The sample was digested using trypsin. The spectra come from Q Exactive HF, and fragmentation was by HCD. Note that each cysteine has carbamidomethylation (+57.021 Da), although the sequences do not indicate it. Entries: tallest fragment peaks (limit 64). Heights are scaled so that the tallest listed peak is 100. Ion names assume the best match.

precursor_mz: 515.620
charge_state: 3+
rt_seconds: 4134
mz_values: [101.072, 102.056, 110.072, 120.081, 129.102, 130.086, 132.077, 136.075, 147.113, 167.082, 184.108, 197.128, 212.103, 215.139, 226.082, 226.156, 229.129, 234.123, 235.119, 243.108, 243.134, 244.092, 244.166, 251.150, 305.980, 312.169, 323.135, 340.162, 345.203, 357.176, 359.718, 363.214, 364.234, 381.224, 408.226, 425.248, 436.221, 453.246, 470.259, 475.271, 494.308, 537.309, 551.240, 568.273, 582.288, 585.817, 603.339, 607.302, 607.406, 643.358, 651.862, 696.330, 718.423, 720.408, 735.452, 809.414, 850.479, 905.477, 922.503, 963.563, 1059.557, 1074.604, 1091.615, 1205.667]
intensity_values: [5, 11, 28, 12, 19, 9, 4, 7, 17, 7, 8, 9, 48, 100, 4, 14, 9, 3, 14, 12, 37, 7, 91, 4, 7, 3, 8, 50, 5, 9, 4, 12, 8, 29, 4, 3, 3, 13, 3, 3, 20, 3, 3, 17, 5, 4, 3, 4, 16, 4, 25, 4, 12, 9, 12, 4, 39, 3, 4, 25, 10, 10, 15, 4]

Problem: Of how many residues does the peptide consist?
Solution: 13 amino acid residues.

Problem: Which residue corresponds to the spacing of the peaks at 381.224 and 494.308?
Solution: A residue mass of 113.084, that of leucine or isoleucine (L/I), matches the observed gap of 113.084.

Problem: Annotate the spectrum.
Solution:
mz,ion
147.113,y1 +K
244.166,y2 +P
381.224,y3 +H
494.308,y4 +L
735.452,y6 +QL
850.479,y7 +D
963.563,y8 +L
1091.615,y9 +Q
1205.667,y10 +N
603.339,y10²⁺
651.862,y11²⁺ +P
243.134,b2 +IE
582.288,b5 +PNQ
129.102,y1-H2O
130.086,y1-NH3
226.156,y2-H2O
363.214,y3-H2O
718.423,y6-NH3
359.718,y6-NH3²⁺
1074.604,y9-NH3
537.309,y9-H2O²⁺
436.221,b4-H2O
215.139,a2
184.108,internal PN-CO
212.103,internal PN
235.119,internal HP
243.108,internal NQ
244.092,internal DQ
251.150,internal LH
340.162,internal PNQ
357.176,internal QLD
364.234,internal LLH
453.246,internal PNQL
470.259,internal LDQL
568.273,internal PNQLD
696.330,internal PNQLDQ
101.072,Q immonium
102.056,E immonium
110.072,H immonium

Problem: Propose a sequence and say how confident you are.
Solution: {"IEPNQLDQLLHPK": "99%"}

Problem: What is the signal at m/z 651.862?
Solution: For m/z 651.862, the assignment is y11²⁺: the last 11 residues (PNQLDQLLHPK), charge 2+.

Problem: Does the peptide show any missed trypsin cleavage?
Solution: No, none.

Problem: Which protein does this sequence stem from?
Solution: Pyruvate, phosphate dikinase (ppdK, Q181Z4), residues 368 to 380.